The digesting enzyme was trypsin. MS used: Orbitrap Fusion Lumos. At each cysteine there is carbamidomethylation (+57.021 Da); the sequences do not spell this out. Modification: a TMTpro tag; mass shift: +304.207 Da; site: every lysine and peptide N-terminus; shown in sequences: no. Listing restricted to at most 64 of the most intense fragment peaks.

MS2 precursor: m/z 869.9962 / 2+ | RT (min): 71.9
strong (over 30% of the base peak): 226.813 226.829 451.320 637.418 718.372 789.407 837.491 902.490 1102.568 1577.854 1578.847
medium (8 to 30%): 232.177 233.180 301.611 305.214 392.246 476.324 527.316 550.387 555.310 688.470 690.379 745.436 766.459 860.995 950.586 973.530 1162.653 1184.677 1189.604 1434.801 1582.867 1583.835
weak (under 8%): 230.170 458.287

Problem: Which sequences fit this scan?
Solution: SYYALAESVK
Probability correct: 99%

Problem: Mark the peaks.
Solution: whole tag (305.21); b1 (392.25); y1 (451.32); a2 (527.32); y2 (550.39); b2 (555.31); y3 (637.42); a3 (690.38); b3 (718.37); y4 (766.46); b4 (789.41); y5 (837.49); precursor-H2O^2 (861.00); b5 (902.49); y6 (950.59); b6 (973.53); b7 (1102.57); y8 (1184.68); b8 (1189.60)

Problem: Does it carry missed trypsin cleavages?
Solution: The peptide contains none.

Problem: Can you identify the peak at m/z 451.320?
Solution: m/z: 451.320 | Ion: y1 | Description: the last residue (K), charge 1+